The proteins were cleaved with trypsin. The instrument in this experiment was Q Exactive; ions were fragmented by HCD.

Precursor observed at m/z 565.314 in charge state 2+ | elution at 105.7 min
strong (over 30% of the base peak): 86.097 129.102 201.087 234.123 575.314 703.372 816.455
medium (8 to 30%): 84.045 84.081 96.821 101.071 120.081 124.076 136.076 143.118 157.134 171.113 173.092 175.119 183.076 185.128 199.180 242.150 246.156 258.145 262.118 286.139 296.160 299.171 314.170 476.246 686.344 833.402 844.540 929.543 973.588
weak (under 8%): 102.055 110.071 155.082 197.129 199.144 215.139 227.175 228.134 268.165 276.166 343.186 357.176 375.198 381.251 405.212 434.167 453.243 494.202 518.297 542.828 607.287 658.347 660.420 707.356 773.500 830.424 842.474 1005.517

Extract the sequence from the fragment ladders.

The precursor at m/z 565.314 with charge 2+ has a neutral mass of 1128.613 Da.

Here is the y series, read from the C-terminus and starting from water plus a proton (19.018):
y1 175.119: +156.101 = R
y2 246.156: +71.037 = A
y3 375.198: +129.042 = E
y4 476.246: +101.048 = T
y5 575.314: +99.068 = V
y6 703.372: +128.058 = Q
y7 816.455: +113.083 = L/I
y8 929.543: +113.088 = L/I
MH+ minus the last y ion: 200.08 = a gap that fits A + E (order open)

With a proton (1.007) as the starting point, the b ladder from the N-terminus reads:
b2 201.087: +200.080 = a gap that fits A + E (order open)
b3 314.170: +113.083 = L/I

The steps fix [200.080 Da]LLQVTEAR, where a mass stands for residues that they leave open. Leu and Ile weigh the same, so both are written L.

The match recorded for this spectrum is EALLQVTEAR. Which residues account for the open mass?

The gap of 200.080 is EA, calculated 200.080.
Calculated mass 1128.614 Da; observed 1128.613 Da.

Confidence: 99%
Interpreted peaks:
  84.045 Imm-E-18
  86.097 Imm-L/I
  101.071 Imm-Q
  102.055 a1
  157.134 internal AL-28
  173.092 a2
  175.119 y1
  183.076 b2-18
  185.128 internal AL
  199.180 internal LL-28
  201.087 b2
  227.175 internal LL
  228.134 internal QV
  242.150 internal LQ
  246.156 y2
  296.160 b3-18
  314.170 b3
  343.186 y6-18^2+
  375.198 y3
  476.246 y4
  575.314 y5
  686.344 y6-17
  703.372 y6
  816.455 y7
  929.543 y8